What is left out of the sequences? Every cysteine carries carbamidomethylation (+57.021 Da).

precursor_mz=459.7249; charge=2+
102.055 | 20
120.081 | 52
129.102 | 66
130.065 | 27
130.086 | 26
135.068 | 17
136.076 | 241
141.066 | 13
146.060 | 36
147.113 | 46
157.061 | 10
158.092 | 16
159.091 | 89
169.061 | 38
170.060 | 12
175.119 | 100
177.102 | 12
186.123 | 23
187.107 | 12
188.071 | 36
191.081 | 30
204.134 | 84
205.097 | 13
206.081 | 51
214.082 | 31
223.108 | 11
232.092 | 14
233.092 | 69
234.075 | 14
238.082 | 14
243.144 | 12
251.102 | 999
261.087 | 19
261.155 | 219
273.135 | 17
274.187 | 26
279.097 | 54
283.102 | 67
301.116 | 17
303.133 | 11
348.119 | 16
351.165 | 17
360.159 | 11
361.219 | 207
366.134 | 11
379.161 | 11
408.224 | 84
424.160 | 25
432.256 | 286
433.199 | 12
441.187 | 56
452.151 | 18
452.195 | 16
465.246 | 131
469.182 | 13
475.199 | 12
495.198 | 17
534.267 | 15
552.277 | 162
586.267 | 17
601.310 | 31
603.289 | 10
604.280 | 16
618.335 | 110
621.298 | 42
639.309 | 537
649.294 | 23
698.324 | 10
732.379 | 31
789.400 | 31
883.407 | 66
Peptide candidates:
1. EGNWASVR (confidence 99%)
Mods: none; Elemental formula: C39H59N13O13; Matched intensity: 23%; Cleavages seen: 7 of 7; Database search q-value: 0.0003
Annotated peaks:
175.119 y1 +R
274.187 y2 +V
361.219 y3 +S
432.256 y4 +A
618.335 y5 +W
732.379 y6 +N
789.400 y7 +G
301.116 b3 +EGN
158.092 y1-NH3
601.310 y5-NH3
169.061 b2-H2O
283.102 b3-H2O
469.182 b4-H2O
102.055 a1
159.091 immonium W

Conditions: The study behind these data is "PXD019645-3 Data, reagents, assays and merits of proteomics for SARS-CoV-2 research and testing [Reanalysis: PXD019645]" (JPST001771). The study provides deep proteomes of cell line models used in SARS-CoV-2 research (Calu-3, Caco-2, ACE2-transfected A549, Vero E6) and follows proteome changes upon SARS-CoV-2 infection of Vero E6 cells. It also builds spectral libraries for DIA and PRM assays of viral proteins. Digested with trypsin. Data were collected on Orbitrap Fusion Lumos.